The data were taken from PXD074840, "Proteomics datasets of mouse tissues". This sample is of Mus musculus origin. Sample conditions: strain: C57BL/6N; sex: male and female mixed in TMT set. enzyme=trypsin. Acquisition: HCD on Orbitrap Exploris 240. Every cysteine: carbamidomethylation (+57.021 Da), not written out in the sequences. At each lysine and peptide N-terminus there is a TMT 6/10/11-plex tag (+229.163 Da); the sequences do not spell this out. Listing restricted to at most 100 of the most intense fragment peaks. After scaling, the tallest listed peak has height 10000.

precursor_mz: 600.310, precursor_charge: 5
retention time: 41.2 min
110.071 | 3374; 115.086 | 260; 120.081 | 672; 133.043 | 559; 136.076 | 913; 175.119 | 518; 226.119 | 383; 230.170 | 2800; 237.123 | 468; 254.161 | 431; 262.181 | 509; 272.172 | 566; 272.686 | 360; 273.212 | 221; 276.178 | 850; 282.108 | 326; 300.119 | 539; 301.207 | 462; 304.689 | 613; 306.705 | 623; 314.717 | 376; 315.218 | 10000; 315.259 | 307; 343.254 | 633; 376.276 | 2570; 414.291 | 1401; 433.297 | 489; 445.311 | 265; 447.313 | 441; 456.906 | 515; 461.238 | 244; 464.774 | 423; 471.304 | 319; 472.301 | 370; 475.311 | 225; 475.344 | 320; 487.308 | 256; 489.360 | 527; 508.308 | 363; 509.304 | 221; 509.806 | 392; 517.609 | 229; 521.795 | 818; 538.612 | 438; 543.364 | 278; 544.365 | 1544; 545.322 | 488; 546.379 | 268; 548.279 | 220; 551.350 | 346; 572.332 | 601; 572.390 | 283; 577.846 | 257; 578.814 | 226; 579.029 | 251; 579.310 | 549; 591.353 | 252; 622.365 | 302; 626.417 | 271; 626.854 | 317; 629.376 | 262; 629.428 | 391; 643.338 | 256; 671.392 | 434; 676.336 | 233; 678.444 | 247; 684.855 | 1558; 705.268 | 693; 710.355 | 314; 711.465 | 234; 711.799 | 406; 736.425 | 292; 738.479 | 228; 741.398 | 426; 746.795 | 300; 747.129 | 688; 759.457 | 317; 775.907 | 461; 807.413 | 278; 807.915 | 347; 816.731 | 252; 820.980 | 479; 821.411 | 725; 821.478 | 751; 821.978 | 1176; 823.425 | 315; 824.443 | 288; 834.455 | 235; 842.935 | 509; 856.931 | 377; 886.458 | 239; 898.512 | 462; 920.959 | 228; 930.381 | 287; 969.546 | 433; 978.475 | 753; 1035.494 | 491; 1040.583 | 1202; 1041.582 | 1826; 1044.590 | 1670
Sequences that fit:
1) IAHGFNMRPDLCAQDNPSDPRK - confident, 99%
Formula: C122[13C]8H207N37[15N]2O38S2; Theoretical neutral mass: 2996.5115 Da; Intensity explained: 53%; Cleavages seen: 15 of 21; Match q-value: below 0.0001; From protein: 2-amino-3-carboxymuconate-6-semialdehyde decarboxylase (Acmsd, Q8R519); Species: Mus musculus; Precursor neutral mass: 2996.514 Da
Fragment annotation: 110.071 is H immonium; 120.081 is F immonium; 133.043 is C(cam) immonium; 230.170 is cleaved tag; 254.161 is internal RP; 276.178 is b3^2; 282.108 is internal PSD-H2O; 300.119 is internal PSD; 304.689 is b4^2; 306.705 is y3-NH3^2; 315.218 is y3^2; 315.259 is a1; 343.254 is b1; 376.276 is y1; 414.291 is b2; 456.906 is b10^3; 464.774 is y6^2; 521.795 is y7^2; 551.350 is b3; 578.814 is b8^2; 579.310 is y8^2; 629.428 is y3; 643.338 is y9^2; 676.336 is b10-NH3^2; 684.855 is b10^2; 710.355 is y16^3; 741.398 is b11^2; 821.411 is b12^2; 856.931 is b13^2; 920.959 is b14^2; 978.475 is b15^2; 1035.494 is b16^2